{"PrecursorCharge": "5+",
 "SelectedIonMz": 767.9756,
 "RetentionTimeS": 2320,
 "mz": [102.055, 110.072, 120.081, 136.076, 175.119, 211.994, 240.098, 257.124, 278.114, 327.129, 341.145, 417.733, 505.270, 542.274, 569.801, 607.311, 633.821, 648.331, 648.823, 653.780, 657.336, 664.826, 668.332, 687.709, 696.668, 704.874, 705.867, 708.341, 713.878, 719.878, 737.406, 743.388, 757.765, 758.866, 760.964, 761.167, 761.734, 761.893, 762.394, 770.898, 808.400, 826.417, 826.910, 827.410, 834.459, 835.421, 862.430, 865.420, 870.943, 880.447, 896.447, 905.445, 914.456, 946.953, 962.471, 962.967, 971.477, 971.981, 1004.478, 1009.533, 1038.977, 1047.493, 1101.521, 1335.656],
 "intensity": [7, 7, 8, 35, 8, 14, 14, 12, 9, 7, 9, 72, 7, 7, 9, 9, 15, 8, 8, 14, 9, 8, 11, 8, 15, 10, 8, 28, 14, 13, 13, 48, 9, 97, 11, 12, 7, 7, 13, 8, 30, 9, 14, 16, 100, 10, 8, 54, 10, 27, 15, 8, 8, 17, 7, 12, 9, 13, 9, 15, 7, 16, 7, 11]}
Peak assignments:
* 758.866 = y14++
* 865.420 = y16++
* 743.388 = y7
* 136.076 = Imm-Y
* 808.400 = y15++
* 708.341 = y13++
* 880.447 = y8
* 946.953 = y17++
* 827.410 = b14-H2O++
* 1047.493 = y19++
* 607.311 = y11++
* 278.114 = internal NY
* 175.119 = y1
* 862.430 = y8-H2O
* 664.826 = y12++
* 1038.977 = y19-NH3++
* 102.055 = Imm-E
* 110.072 = Imm-H
Best hit: SEEKKERPISMINEASNYNVTSDYAVHPMSPVGR - 90%
Modifications: none; Monoisotopic mass: 3834.8305 Da; Error: +2.9 ppm; Intensity explained: 41%; Bonds covered: 11 of 33; Protein's organism: Homo sapiens; Precursor neutral mass: 3834.842 Da; Order not fixed by the main ion series: S1-A15, S16-N17, Y24-V26, P28-G33

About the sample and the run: Sample origin: Homo sapiens. The sample: strain: U2OS; material: cells; method: Q Exactive HF; fraction: F5. Fragmentation: HCD.